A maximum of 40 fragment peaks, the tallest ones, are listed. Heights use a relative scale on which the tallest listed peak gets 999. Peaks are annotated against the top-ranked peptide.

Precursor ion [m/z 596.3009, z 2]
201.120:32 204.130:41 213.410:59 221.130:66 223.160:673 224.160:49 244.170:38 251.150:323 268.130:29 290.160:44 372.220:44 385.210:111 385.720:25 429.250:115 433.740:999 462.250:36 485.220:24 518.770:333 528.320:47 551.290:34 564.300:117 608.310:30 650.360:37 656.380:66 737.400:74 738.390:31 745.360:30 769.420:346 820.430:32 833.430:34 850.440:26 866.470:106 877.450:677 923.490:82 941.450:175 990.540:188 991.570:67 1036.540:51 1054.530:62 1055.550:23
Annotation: y8-CH4SO 877.450, y9-H2O(2+) 518.770, b2 251.150, y9-CH4SO 990.540, y8 941.450, precursor-CH4SO(2+) 564.300, y6 737.400, y9 1054.530, b3-H2O 290.160, y5 650.360, y4 551.290, y7-CH4SO 820.430
Proposed peptides:
1) HIGM[+15.9949]SVQTFR - 99%
Mods: oxidation on M4 | Calculated monoisotopic mass: 1190.5866 Da | Error: +0.5 ppm | Cleavages seen: 5 of 9 | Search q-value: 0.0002

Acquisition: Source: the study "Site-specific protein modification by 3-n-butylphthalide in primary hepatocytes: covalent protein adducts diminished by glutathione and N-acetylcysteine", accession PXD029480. The biological source of the sample is Rattus norvegicus. The proteins were cleaved with trypsin. Note that the instrument was Q Exactive HF-X.